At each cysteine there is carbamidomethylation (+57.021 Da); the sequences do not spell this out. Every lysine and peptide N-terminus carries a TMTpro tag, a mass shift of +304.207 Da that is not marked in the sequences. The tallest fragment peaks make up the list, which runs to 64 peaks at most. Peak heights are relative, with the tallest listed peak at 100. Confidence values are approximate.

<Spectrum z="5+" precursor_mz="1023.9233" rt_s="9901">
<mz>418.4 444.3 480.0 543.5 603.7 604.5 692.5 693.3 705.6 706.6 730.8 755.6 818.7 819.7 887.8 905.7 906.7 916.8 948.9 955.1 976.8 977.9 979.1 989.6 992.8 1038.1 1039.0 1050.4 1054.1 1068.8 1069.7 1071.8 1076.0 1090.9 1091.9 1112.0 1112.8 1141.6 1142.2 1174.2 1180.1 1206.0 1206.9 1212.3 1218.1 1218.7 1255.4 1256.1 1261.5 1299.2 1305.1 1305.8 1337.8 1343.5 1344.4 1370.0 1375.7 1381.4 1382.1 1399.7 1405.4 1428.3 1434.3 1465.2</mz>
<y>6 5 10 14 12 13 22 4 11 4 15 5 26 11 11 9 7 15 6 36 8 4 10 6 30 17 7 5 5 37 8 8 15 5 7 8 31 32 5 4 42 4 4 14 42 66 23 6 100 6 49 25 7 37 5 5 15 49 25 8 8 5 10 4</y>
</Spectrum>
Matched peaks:
543.5  y5
755.6  y7 +PD
1038.1  y13^2
1218.1  y27^3
418.4  b1 +L
604.5  b2 +W
705.6  b3 +T
818.7  b4 +L
905.7  b5 +S
976.8  b6 +A
1090.9  b7 +N
603.7  b8^2 +D
1071.8  b16^2
706.6  b3+i
819.7  b4+i
906.7  b5+i
977.9  b6+i
Possible peptides:
  LWTLSANDMEDDSMDLIDSDELLDPEDLKKPDPASLR	very likely, 90%
Calculated mass: 5114.5773 Da | Protein match: Anamorsin (CIAPIN1, Q6FI81) | Species: Homo sapiens | Measured neutral mass: 5114.580 Da | Residues the ladder does not order: M9-E10, D11-L16, I17-D24, P25-K30, P31-D32, P33-R37

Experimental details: The analysed material came from Homo sapiens. Sample details: strain: Ramos; material: cells. The protease used was trypsin. The technique used to fragment the peptides was CID. Low-resolution MS/MS; allow 0.5 m/z on fragment masses.